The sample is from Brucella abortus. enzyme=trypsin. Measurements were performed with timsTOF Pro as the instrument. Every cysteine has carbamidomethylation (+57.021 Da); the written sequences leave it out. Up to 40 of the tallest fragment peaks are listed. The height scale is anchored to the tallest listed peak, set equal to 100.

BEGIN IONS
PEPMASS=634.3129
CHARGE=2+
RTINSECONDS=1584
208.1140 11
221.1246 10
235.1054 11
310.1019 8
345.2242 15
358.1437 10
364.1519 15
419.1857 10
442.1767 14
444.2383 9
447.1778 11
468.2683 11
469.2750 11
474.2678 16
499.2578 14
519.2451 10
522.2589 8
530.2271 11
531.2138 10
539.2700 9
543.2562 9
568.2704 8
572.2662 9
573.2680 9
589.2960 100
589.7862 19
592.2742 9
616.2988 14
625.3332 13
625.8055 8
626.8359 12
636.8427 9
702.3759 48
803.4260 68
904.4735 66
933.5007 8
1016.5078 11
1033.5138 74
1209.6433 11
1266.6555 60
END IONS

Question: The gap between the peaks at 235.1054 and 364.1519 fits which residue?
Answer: The gap comes to 129.0465. The residue that fits is glutamate (E), residue mass 129.0426.

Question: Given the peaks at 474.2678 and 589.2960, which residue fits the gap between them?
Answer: The gap comes to 115.0282. The residue that fits is aspartate (D), residue mass 115.0269.

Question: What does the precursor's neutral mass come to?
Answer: (m/z − 1.00728) × 2 = 1266.611 Da.

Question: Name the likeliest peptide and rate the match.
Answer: AYETTLDEGLR
Reliability: very strong
Could also be: none found

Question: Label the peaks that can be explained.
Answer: y5 589.2960 | y9 1033.5138 | y7 803.4260 | y8 904.4735 | y6 702.3759 | y10-H2O++ 589.7862 | y4 474.2678 | b3 364.1519 | y3 345.2242 | b2 235.1054 | y5-NH3 572.2662 | parent-NH3++ 625.8055

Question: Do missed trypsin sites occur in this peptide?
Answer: Count: 0.

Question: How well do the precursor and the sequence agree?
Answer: The deviation from the calculated m/z of 634.3119 is +1.6 ppm.

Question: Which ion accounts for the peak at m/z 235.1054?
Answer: The ion observed at m/z 235.1054 is b2. It represents the first 2 residues (AY), charge 1+.

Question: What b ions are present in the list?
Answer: b2 and b3.